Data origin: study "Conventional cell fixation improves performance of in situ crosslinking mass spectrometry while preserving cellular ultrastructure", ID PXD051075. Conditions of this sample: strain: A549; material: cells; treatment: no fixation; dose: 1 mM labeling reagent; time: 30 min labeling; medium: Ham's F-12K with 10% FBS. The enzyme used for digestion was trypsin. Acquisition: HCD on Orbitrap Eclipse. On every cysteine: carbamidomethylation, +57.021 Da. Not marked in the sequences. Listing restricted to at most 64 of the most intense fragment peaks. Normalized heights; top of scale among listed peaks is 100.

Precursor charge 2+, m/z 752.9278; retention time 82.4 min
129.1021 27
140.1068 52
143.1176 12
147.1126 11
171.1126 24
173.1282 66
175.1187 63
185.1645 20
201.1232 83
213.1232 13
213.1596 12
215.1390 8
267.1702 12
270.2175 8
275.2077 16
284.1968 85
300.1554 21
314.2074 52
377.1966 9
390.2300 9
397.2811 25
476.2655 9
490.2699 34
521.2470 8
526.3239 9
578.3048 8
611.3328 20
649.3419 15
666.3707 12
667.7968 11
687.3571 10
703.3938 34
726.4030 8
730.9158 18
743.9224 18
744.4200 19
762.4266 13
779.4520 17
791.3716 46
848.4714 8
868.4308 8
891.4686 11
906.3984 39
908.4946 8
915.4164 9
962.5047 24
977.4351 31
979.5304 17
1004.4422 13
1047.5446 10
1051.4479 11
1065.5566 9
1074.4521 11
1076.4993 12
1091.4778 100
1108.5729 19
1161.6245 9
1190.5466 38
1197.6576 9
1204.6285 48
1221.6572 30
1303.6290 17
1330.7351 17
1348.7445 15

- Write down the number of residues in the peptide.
  The peptide is 12 residues long.

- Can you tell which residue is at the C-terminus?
  The residue is arginine (R).

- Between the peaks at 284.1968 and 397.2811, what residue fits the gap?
  The peaks are 113.0843 apart, matching leucine or isoleucine (L/I) with residue mass 113.0841.

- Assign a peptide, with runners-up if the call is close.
  VK(prop)LEAEIATYRR
Confidence: strong, 90%
Next best: none

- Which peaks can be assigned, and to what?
  y1 +R (175.1187), y5 (666.3707), y6 +I (779.4520), y6++ (390.2300), y7 +E (908.4946), y8 +A (979.5304), y8++ (490.2699), y9 +E (1108.5729), y10 +L (1221.6572), y10++ (611.3328), y11++ +K(prop) (703.3938), b2 +VK(prop) (284.1968), b3 +L (397.2811), b4 +E (526.3239), b6 +AE (726.4030), b11 (1330.7351), y4-NH3 (578.3048), y5-NH3 (649.3419), y6-NH3 (762.4266), y7-NH3 (891.4686), y8-NH3 (962.5047), y10-NH3 (1204.6285), b2-NH3 (267.1702), prec-H2O++ (743.9224), prec-NH3++ (744.4200)